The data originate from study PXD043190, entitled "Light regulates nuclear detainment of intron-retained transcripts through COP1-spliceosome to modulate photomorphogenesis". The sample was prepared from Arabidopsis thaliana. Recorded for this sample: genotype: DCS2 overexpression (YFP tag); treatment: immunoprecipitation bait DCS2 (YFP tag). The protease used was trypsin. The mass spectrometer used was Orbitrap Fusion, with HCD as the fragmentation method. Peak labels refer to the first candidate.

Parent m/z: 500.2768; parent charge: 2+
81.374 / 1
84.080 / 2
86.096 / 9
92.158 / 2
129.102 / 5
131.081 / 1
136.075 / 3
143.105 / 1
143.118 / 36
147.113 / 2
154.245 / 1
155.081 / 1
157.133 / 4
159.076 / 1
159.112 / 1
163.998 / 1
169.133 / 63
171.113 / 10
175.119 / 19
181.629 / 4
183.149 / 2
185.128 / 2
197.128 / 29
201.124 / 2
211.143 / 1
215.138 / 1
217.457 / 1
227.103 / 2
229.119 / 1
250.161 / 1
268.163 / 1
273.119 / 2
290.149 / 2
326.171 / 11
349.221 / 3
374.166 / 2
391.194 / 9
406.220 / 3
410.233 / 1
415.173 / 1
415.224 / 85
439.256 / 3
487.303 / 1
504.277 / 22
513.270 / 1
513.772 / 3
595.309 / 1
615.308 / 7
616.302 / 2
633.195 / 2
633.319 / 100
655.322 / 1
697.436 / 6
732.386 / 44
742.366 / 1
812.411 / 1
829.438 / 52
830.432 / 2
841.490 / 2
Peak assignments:
175.119,y1 +R
290.149,y2 +D
391.194,y3 +T
504.277,y4 +L
633.319,y5 +E
732.386,y6 +V
829.438,y7 +P
415.224,y7^2+
171.113,b2 +AV
268.163,b3 +P
273.119,y2-NH3
374.166,y3-NH3
615.308,y5-H2O
812.411,y7-NH3
406.220,y7-H2O^2+
349.221,b4-H2O
143.118,a2
169.133,VP-CO internal
197.128,VP internal
201.124,VE-CO internal
215.138,LT internal
229.119,VE internal
326.171,PVE internal
439.256,PVEL internal
86.096,Imm-L/I
Peptide candidates:
1. AVPVELTDR | 99%
PTMs: none | Matched intensity: 89% | Bond coverage: 7 of 8 | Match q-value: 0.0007 | Termini: one end was not made by the enzyme | Residues the ladder does not order: A1-V2